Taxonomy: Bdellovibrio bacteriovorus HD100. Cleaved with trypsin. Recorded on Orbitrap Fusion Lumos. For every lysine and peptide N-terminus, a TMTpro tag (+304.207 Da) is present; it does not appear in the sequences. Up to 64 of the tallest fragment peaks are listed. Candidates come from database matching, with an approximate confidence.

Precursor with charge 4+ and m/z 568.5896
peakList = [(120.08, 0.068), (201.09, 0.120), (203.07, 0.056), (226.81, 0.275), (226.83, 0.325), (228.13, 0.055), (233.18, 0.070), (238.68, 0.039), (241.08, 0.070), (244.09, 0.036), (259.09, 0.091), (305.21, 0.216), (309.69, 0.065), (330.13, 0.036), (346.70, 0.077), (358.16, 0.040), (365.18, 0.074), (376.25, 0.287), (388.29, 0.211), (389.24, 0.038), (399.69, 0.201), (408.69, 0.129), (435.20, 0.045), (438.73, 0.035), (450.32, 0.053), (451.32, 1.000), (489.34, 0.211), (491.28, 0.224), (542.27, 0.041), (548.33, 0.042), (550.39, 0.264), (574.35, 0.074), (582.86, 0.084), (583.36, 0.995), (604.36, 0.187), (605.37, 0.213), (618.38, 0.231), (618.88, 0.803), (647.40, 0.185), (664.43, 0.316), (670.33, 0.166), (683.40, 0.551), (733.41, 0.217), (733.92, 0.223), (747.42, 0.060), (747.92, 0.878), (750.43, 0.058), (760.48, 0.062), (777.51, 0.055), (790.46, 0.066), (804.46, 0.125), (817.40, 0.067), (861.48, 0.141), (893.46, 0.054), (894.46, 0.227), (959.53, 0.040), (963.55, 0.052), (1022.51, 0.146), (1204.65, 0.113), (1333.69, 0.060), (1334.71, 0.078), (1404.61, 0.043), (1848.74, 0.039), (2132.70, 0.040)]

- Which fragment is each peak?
  * 201.09 = internal AE
* 228.13 = internal LN
* 241.08 = internal EE-18
* 259.09 = internal EE
* 305.21 = intact tag
* 330.13 = internal AEE
* 358.16 = internal LED
* 376.25 = b1
* 451.32 = y1
* 489.34 = b2
* 548.33 = internal DK
* 550.39 = y2
* 574.35 = b5-18^2
* 583.36 = b5^2
* 618.38 = b3
* 618.88 = b6^2
* 647.40 = y3-17
* 664.43 = y3
* 683.40 = b7^2
* 733.41 = b4
* 747.92 = b8^2
* 760.48 = y4-17
* 777.51 = y4
* 790.46 = internal LEDK
* 804.46 = b9^2
* 861.48 = b10^2

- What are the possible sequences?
  ALEDKAEELNVK - almost certain, 99%